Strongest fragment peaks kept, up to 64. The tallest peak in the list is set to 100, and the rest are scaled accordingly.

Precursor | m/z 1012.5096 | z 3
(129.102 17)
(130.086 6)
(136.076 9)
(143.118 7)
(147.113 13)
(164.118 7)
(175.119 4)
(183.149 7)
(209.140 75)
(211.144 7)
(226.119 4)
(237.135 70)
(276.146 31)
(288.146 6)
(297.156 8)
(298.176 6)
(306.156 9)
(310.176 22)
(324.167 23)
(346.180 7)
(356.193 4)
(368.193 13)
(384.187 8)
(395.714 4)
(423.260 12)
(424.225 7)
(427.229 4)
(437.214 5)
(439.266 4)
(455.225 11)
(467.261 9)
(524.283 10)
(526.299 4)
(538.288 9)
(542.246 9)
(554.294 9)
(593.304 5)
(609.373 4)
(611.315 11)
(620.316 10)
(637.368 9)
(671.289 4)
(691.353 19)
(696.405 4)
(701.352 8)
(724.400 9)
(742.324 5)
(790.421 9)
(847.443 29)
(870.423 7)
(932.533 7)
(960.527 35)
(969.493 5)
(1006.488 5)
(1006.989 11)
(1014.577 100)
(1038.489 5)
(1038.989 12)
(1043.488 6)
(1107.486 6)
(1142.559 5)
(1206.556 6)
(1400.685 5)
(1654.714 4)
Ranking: {"HVSPAGAAVGIPLSEDEAKVC[Carbamidomethyl]M[Oxidation]VYDLYK": "99%"}
Modified residues: carbamidomethylation on C21 and oxidation on M22 | Theoretical neutral mass: 3034.4780 Da | Share of listed intensity explained: 63% | Source protein: Bifunctional purine biosynthesis protein ATIC (ATIC, P31939) | Species: Homo sapiens | Measured neutral mass: 3034.507 Da | Order not fixed by the main ion series: H1-V2, P4-A7, P12-K19, C21-V23
Fragment assignments:
129.10: y1-18
130.09: y1-17
136.08: immonium Y
147.11: y1
183.15: int(IP-28)
209.14: a2
211.14: int(IP)
226.12: int(PAG)
237.14: b2
297.16: int(PAGA)
298.18: int(PLS)
306.16: b3-18
310.18: y2
324.17: b3
346.18: b8^2
368.19: int(PAGAA)
395.71: b9^2
423.26: y3
424.23: b10^2
467.26: int(PAGAAV)
538.29: y4
542.25: int(PLSED)
620.32: b7
671.29: int(PLSEDE)
691.35: b8
701.35: y5
790.42: b9
847.44: b10
932.53: a11
960.53: b11
1006.49: precursor-18^3
1038.49: y17^2
1038.99: y17^2 iso1
1043.49: y8-64
1107.49: y8
1142.56: y9-64
1206.56: y9

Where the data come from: The biological material was derived from Homo sapiens. Proteolysis was carried out with trypsin. How were the ions fragmented? By HCD.